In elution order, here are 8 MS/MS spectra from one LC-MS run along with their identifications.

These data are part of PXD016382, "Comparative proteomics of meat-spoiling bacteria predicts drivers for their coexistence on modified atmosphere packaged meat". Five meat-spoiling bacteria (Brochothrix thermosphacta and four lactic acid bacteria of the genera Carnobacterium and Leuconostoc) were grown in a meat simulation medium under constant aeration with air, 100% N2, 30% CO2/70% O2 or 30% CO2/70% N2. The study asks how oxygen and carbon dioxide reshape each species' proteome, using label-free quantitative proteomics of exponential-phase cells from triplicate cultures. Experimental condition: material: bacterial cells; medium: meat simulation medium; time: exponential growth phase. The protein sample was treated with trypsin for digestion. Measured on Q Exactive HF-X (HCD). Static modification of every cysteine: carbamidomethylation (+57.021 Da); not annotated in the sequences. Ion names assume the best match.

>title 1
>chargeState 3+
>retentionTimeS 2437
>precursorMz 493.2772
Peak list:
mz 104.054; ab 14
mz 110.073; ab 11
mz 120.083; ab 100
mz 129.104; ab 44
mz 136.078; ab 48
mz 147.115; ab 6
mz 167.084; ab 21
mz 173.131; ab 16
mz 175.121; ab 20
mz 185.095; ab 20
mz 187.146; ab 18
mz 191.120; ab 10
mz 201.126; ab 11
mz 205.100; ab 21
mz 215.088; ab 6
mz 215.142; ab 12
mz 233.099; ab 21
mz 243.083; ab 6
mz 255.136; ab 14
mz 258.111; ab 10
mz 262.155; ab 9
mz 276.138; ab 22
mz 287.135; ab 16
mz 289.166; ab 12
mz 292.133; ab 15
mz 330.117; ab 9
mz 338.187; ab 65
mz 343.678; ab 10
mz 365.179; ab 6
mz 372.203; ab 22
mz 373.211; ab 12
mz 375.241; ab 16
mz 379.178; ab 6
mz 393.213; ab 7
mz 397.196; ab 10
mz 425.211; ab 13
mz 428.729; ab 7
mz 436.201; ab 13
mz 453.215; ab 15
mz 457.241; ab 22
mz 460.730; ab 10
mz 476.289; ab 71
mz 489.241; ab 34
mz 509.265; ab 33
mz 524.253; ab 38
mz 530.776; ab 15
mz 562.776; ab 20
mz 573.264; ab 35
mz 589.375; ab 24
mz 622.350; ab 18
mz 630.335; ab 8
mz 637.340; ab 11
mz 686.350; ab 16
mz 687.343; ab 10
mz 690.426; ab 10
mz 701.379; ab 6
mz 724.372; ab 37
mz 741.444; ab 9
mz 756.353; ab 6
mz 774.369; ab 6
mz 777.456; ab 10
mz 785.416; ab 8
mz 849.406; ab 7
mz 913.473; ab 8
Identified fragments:
104.05: imm(M)
175.12: y1
262.16: y2
375.24: y3
476.29: y4
589.38: y5
630.34: b6
690.43: y6
701.38: b7
777.46: y7
Possible peptides:
  IKDAAMASTITLSR (0.90)
Mass error: +8.6 ppm
Share of listed intensity explained: 16%
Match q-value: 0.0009
From protein: Aldo/keto reductase (RAK27_00515, A0AAW9JP74)
Organism: Carnobacterium maltaromaticum
Likely interfering peptide: LTKDDNSAFGAYLHM[+15.9949]GGR (4+), giving b2 215.14, y3 289.17, y4 436.20, y5 573.26, y6 686.35, b6 687.34, b7 774.37

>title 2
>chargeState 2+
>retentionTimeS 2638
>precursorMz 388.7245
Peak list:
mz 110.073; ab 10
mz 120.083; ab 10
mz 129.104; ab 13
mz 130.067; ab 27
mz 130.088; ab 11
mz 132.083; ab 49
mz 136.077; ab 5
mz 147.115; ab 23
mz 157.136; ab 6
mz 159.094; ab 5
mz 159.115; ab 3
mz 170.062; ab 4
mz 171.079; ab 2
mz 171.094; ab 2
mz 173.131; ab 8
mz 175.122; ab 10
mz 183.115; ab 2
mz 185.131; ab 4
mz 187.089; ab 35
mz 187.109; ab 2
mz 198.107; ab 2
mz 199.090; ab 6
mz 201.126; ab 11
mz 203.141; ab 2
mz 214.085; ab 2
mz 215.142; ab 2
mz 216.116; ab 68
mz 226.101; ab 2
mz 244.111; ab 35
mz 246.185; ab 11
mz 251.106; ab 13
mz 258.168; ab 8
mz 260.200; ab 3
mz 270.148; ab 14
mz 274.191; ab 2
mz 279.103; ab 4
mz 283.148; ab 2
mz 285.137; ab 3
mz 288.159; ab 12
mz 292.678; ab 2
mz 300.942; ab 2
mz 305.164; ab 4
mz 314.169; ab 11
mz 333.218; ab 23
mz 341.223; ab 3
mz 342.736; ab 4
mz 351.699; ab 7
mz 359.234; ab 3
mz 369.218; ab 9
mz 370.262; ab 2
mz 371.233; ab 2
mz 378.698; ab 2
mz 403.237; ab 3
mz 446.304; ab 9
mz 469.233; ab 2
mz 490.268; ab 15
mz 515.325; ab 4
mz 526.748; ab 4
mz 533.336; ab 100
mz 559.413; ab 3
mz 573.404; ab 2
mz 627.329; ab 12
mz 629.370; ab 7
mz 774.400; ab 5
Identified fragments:
129.10: y1-18
130.09: y1-17
147.12: y1
159.09: imm(W)
159.12: SV-28 internal
173.13: SL-28 internal
183.12: SL-18 internal
187.11: SV internal
201.13: SL internal
215.14: y4-17^2
216.12: a2
226.10: b2-18
244.11: b2
246.19: y2
258.17: y5-18^2
270.15: SLS-18 internal
288.16: SLS internal
333.22: y3
351.70: y6-17^2
446.30: y4
515.33: y5-18
533.34: y5
Possible peptides:
  GWSLSVK (0.99)
Mass error: +14.9 ppm
Share of listed intensity explained: 55%
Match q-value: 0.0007
Likely interfering peptide: IDYFHSLDR (3+), giving y1 175.12, y3 403.24, y4 490.27, y5 627.33, y6 774.40

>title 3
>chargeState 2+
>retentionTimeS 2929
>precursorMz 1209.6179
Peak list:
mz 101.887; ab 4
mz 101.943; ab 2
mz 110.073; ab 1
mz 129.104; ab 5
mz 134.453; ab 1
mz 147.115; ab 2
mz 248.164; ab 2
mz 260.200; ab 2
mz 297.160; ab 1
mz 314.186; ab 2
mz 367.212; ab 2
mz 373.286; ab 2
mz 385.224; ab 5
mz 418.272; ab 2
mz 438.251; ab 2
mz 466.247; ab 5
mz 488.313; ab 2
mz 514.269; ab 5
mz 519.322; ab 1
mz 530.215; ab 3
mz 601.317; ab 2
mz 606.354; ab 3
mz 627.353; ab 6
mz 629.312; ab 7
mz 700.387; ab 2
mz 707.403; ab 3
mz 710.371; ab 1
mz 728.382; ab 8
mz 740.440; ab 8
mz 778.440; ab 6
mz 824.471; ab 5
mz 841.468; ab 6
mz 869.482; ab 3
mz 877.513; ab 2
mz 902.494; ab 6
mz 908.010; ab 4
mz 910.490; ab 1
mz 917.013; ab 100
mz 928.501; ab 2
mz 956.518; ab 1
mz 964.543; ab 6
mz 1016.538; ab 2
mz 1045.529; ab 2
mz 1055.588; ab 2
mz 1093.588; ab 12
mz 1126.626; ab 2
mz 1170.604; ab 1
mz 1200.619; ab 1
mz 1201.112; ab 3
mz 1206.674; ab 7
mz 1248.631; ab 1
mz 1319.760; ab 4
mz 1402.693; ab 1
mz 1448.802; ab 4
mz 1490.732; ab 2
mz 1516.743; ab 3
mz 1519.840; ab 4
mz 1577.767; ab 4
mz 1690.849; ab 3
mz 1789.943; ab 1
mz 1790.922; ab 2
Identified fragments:
110.07: imm(H)
129.10: y1-18
147.12: y1
260.20: y2
373.29: y3
438.25: a5
466.25: b5
488.31: y4
530.22: PSTED internal
601.32: a6
629.31: b6
700.39: a7
710.37: b7-18
728.38: b7
841.47: b8
902.49: y8
910.49: b9-18
928.50: b9
1016.54: y9
1045.53: y19^2
1170.60: b12
1200.62: precursor-18^2
1201.11: precursor-17^2
1248.63: y11
1402.69: b14
1490.73: y14
1516.74: b15
1577.77: y15
1690.85: y16
Possible peptides:
  SLGAHYVISGGQTMNPSTEDILK (0.99)
Mass error: +13.1 ppm
Share of listed intensity explained: 28%
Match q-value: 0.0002
From protein: DAK2 domain-containing protein (RAK27_17205, A0AAW9K3M9)
Organism: Carnobacterium maltaromaticum

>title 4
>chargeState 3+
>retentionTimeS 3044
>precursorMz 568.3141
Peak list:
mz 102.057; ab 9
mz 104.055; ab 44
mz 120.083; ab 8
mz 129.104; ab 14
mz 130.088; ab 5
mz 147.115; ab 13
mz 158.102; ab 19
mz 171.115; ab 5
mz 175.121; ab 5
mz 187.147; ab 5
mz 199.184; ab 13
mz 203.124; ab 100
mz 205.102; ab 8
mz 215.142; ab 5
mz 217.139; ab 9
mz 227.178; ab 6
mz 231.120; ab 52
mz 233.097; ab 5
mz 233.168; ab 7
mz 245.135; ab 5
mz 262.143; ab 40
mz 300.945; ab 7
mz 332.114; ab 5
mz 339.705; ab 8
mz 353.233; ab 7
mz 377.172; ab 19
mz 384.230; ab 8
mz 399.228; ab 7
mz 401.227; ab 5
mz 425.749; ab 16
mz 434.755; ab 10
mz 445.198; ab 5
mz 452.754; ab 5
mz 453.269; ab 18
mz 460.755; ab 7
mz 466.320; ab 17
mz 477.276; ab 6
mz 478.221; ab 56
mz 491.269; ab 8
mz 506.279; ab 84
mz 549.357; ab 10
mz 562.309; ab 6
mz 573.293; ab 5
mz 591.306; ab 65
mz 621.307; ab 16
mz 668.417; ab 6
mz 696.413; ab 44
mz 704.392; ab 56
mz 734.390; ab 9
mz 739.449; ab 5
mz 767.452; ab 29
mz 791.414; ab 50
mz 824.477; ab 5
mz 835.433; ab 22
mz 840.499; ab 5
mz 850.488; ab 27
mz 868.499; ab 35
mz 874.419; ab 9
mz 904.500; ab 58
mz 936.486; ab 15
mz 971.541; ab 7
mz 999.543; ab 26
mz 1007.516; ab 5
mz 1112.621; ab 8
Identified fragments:
102.06: imm(E)
104.06: imm(M)
129.10: y1-18
130.09: y1-17
147.12: y1
187.15: IT-28 internal
199.18: LI-28 internal
205.10: TM-28 internal
215.14: IT internal
217.14: ML-28 internal
227.18: LI internal
233.10: TM internal
245.14: ML internal
262.14: y2
332.11: TDD internal
339.71: b6-18^2
353.23: b3
377.17: y3
384.23: b7^2
425.75: b8-18^2
434.76: b8^2
445.20: ITDD internal
466.32: b4
478.22: y4
491.27: b9-18^2
549.36: b5-18
562.31: precursor-18^3
573.29: y5-18
591.31: y5
668.42: a6
696.41: b6
704.39: y6
767.45: b7
835.43: y7
840.50: a8
850.49: b8-18
868.50: b8
936.49: y8
971.54: a9
999.54: b9
1007.52: y9
1112.62: b10
Possible peptides:
  RPVITEATMLITDDK (0.99)
Mass error: +13.7 ppm
Share of listed intensity explained: 59%
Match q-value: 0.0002
From protein: Large ribosomal subunit protein uL23 (rplW, A0AAW9JV42)
Organism: Carnobacterium maltaromaticum
Likely interfering peptide: MVLGLDPAYR (2+), giving y1 175.12, b2 231.12, b4 401.23, y4 506.28, y5 621.31, y6 734.39, y7 791.41, y8 904.50

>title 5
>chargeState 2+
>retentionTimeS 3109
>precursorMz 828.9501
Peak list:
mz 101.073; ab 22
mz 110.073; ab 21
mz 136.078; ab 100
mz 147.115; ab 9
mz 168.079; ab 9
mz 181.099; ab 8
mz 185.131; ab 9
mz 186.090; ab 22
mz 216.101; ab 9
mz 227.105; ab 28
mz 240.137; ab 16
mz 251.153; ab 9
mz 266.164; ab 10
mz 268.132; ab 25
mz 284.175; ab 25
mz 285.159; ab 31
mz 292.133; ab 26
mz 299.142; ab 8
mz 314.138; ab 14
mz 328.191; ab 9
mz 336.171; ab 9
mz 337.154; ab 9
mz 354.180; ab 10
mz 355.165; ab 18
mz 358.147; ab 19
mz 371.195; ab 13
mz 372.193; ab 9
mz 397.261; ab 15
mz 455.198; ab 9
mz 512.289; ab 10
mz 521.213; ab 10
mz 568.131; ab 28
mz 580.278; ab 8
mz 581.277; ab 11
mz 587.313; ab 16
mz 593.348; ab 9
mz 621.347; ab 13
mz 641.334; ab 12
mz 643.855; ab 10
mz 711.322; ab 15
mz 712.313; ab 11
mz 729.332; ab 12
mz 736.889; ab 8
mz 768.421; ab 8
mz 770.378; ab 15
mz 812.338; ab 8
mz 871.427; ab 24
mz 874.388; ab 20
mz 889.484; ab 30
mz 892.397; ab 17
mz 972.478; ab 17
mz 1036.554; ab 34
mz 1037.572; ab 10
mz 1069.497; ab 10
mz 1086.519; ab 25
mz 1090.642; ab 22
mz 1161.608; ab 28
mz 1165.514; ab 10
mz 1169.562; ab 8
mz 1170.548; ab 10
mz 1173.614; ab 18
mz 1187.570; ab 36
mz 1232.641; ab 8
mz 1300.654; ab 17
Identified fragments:
110.07: imm(H)
185.13: b2
371.20: b4
587.31: y11^2
593.35: a6
621.35: b6
643.86: y12^2
736.89: y14^2
768.42: b7
889.48: y9
1036.55: y10
1173.61: y11
Possible peptides:
  ALADLHFGEIATVSGR (0.90)
Mass error: +13.6 ppm
Share of listed intensity explained: 18%
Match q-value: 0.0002
From protein: 2,3-bisphosphoglycerate-independent phosphoglycerate mutase (gpmI, A0AAW9K1F3)
Organism: Carnobacterium maltaromaticum

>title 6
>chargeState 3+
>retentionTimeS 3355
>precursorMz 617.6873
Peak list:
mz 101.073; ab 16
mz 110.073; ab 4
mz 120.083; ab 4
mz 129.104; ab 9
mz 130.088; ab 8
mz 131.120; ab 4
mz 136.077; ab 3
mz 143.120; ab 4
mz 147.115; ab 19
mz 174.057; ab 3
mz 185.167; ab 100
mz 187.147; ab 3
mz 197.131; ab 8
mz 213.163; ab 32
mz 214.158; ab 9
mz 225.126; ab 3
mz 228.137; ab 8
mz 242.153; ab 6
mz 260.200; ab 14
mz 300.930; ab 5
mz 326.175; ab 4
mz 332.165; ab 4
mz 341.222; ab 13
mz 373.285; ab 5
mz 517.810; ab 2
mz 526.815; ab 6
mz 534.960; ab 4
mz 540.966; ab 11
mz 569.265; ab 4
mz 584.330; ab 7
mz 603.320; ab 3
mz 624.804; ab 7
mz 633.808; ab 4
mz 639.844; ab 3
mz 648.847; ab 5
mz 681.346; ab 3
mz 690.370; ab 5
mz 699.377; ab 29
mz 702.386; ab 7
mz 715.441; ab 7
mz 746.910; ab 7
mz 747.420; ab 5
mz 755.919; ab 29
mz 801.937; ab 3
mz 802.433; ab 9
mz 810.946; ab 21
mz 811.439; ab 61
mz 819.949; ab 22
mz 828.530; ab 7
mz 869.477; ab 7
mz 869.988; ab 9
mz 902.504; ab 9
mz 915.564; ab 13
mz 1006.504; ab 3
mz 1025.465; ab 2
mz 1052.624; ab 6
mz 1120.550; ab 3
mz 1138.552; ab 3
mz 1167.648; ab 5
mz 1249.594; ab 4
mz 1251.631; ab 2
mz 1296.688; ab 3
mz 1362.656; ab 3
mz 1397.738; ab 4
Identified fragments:
101.07: imm(Q)
110.07: imm(H)
129.10: y1-18
130.09: y1-17
147.12: y1
185.17: a2
187.15: y3^2
213.16: b2
214.16: QL-28 internal
228.14: VQ internal
242.15: QL internal
260.20: y2
341.22: b3
373.29: y3
517.81: y9-18^2
526.82: y9^2
584.33: y10^2
639.84: y11-18^2
648.85: y11^2
690.37: y12-18^2
699.38: y12^2
715.44: y6
746.91: y13-18^2
755.92: y13^2
810.95: y14-18^2
811.44: y14-17^2
819.95: y14^2
828.53: y7
869.48: y15^2
915.56: y8
1006.50: b9-17
1052.62: y9
1167.65: y10
1296.69: y11
1397.74: y12
Possible peptides:
  LVQLTEDHSLVNELLK (0.99)
Mass error: +13.6 ppm
Share of listed intensity explained: 78%
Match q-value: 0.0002
From protein: protein-serine/threonine phosphatase (RAK27_17170, A0AAW9JXT2)
Organism: Carnobacterium maltaromaticum

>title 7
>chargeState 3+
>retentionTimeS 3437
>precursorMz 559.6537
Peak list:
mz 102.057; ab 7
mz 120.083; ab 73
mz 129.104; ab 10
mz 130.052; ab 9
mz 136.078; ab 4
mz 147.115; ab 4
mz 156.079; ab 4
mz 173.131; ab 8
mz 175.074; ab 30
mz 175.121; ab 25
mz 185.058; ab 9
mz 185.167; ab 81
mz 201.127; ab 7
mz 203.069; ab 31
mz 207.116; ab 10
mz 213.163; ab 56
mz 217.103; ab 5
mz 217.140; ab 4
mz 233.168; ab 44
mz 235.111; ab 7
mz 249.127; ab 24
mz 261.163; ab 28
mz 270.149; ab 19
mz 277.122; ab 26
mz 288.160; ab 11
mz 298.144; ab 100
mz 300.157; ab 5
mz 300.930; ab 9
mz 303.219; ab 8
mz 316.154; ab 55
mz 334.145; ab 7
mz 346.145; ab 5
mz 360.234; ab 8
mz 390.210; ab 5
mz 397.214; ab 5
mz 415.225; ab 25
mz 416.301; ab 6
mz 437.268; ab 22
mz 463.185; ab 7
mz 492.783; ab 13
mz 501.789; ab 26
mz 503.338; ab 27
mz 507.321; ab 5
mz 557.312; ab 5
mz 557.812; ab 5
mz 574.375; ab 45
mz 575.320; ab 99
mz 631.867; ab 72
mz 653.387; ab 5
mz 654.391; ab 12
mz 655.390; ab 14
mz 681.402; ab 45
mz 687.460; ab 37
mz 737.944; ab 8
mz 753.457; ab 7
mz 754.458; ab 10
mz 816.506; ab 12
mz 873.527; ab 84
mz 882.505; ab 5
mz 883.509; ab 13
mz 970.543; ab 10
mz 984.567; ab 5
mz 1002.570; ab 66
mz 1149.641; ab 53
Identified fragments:
102.06: imm(E)
120.08: imm(F)
173.13: SI-28 internal
175.07: a2
175.12: y1
185.06: b2-18
185.17: IV-28 internal
201.13: SI internal
203.07: b2
213.16: IV internal
233.17: IF-28 internal
249.13: FE-28 internal
261.16: IF internal
277.12: FE internal
288.16: a3
298.14: b3-18
300.16: GEL internal
303.22: y2
316.15: b3
334.15: FEG internal
360.23: VIF internal
390.21: IFE internal
397.21: b4-18
415.23: b4
416.30: y3
437.27: y8^2
463.19: FEGE internal
492.78: y9-18^2
501.79: y9^2
503.34: y4
574.38: y5
575.32: y10^2
631.87: y11^2
681.40: y12^2
687.46: y6
737.94: y13^2
816.51: y7
873.53: y8
984.57: y9-18
1002.57: y9
1149.64: y10
Possible peptides:
  DSIVIFEGELASLKR (0.99)
Mass error: +14.8 ppm
Share of listed intensity explained: 88%
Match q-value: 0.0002

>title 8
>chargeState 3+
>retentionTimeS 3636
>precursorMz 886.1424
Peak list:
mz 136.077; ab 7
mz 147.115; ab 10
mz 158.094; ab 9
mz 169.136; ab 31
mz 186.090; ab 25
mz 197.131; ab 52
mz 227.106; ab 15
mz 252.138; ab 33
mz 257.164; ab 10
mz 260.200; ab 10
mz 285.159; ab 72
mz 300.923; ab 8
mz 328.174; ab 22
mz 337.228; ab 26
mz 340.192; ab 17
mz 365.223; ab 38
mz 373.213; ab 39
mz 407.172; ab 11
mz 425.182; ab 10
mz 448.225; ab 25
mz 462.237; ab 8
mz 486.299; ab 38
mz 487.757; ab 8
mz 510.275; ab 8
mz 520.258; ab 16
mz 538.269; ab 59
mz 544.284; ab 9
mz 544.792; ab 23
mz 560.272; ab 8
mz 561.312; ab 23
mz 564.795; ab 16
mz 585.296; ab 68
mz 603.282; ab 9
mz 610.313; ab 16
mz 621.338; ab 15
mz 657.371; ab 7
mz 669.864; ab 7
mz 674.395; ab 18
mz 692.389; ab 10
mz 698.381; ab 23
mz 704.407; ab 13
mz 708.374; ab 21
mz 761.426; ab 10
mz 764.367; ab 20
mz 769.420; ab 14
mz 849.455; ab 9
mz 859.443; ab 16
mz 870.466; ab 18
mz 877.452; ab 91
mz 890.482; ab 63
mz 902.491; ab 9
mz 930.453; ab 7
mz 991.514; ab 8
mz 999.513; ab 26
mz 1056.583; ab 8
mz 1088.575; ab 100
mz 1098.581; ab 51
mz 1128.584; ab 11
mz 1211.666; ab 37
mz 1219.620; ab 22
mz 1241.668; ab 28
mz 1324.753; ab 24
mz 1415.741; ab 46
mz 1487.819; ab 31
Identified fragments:
147.12: y1
169.14: PV-28 internal
197.13: PV internal
227.11: PE internal
252.14: PPG internal
260.20: y2
328.17: PVM internal
340.19: LPE internal
365.22: LPPG internal
407.17: b4-18
425.18: b4
486.30: y4
487.76: b9^2
510.28: a5
520.26: b5-18
538.27: b5
544.79: y9^2
564.80: b11^2
603.28: PTEFQ internal
610.31: y10^2
621.34: b12^2
669.86: b13^2
708.37: y12^2
761.43: y6
764.37: b7
849.46: a8
859.44: b8-18
877.45: b8
890.48: y16^2
991.51: y8
1088.58: y9
1128.58: b11
1219.62: y10
1241.67: b12
1415.74: y12
Possible peptides:
  EHSALPELPPGLPVMPTEFQPELK (0.99)
Mass error: +16.4 ppm
Share of listed intensity explained: 59%
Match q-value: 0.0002
From protein: Ribosomal RNA small subunit methyltransferase H (rsmH, A0AAW9KAJ0)
Organism: Carnobacterium maltaromaticum